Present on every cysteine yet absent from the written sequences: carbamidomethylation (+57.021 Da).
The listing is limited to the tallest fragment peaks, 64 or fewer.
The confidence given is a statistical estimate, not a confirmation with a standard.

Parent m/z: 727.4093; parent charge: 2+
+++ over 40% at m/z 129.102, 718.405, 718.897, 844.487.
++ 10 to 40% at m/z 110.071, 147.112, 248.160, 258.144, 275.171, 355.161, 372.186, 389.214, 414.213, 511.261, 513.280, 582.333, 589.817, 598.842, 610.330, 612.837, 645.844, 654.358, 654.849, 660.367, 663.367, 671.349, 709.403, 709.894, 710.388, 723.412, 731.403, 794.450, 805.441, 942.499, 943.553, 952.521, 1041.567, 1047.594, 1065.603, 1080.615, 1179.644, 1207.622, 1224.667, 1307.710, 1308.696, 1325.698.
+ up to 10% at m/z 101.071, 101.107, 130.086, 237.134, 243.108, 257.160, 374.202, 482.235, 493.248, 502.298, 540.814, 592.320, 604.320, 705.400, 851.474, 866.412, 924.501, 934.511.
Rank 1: KTGSHVLAGTINQK
Conf.: very strong
Monoisotopic mass: 1452.8049 Da | Matched intensity: 78% | Backbone bonds with an ion: 12 of 13 | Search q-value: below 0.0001 | Neutral mass: 1452.804 Da | Order taken from the database: G3-S4
Ion assignments: 718.90 (prec-17^2); 844.49 (y8); 718.41 (prec-18^2); 129.10 (y1-18); 663.37 (y13^2); 610.33 (b6); 731.40 (y7); 1179.64 (b12); 389.21 (y3); 660.37 (y6); 1065.60 (b11); 794.45 (b8); 723.41 (b7); 943.55 (y9); 654.36 (b13^2); 147.11 (y1); 654.85 (y13-17^2); 952.52 (b10); 258.14 (y2-17); 511.26 (b5); 275.17 (y2); 1080.62 (y10); 110.07 (imm(H)); 372.19 (y3-17); 1047.59 (b11-18); 612.84 (y12^2); 645.84 (b13-17^2); 1307.71 (b13); 582.33 (a6); 1308.70 (y13-17); 1224.67 (y12); 257.16 (y2-18); 237.13 (int(HV)); 592.32 (b6-18); 130.09 (y1-17); 243.11 (int(NQ)); 705.40 (b7-18); 502.30 (y4); 934.51 (b10-18); 851.47 (b9); 540.81 (y10^2); 604.32 (y12-17^2); 101.07 (imm(Q)); 101.11 (a1); 374.20 (b4); 493.25 (b5-18)
Apparently also in the isolation window: IYHVHTDKNVTK (2+, m/z 727.89): 248.16 (y2); 414.21 (b3); 513.28 (b4); 805.44 (y7); 866.41 (b7); 942.50 (y8); 1041.57 (y9); 1207.62 (b10)

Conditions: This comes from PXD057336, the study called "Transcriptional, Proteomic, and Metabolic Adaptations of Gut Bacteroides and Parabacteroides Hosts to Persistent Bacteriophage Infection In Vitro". Pellets and lyophilized supernatants were lysed in SDS/TEAB, reduced with DTT, alkylated with IAA and trypsin-digested on S-Trap columns. 1D nanoLC-MS/MS ran on a 75 cm C18 column with a 140 min gradient on an Orbitrap Exploris 480, top-15 DDA. The enzyme used for digestion was trypsin. Spectra were recorded on Orbitrap Exploris 480 using HCD fragmentation.